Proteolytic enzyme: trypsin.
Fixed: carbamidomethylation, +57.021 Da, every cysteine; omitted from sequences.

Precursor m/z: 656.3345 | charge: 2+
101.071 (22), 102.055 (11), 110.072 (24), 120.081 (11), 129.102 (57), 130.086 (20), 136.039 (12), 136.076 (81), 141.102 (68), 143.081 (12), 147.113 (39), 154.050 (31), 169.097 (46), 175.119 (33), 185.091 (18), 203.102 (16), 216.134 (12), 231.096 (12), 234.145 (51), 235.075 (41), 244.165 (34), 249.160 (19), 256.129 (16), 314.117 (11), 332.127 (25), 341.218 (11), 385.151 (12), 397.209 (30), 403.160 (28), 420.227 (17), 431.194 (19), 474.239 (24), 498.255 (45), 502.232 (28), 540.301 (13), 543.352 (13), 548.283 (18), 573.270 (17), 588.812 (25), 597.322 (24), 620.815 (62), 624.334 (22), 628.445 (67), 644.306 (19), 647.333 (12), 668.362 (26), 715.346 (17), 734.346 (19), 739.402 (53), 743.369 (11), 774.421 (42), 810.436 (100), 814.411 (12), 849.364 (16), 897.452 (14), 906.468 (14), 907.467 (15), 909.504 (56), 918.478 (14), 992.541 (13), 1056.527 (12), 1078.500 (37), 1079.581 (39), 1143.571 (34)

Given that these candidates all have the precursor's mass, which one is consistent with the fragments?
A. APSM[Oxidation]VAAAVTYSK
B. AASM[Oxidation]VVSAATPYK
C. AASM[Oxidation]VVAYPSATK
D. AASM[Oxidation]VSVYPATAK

APSM[Oxidation]VAAAVTYSK, option A. Matched b and y ions by option: 19 for A, 3 for B, 3 for C and 3 for D.

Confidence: 0.99
Peak annotations: 147.113 (y1), 234.145 (y2), 397.209 (y3), 498.255 (y4), 597.322 (y5), 668.362 (y6), 739.402 (y7), 810.436 (y8), 909.504 (y9), 1143.571 (y11), 620.815 (y12^2), 169.097 (b2), 256.129 (b3), 403.160 (b4), 502.232 (b5), 573.270 (b6), 644.306 (b7), 715.346 (b8), 814.411 (b9), 129.102 (y1-H2O), 130.086 (y1-NH3), 216.134 (y2-H2O), 992.541 (y10-CH4SO), 588.812 (y12-CH4SO^2), 385.151 (b4-H2O), 897.452 (b10-H2O), 141.102 (a2), 474.239 (a5), 624.334 (prec-CH4SO^2), 647.333 (prec-H2O^2), 143.081 (int. AA), 185.091 (int. PS), 235.075 (int. SM[Oxidation]), 314.117 (int. PSM[Oxidation]-H2O), 332.127 (int. PSM[Oxidation]), 431.194 (int. PSM[Oxidation]V), 136.076 (immonium Y)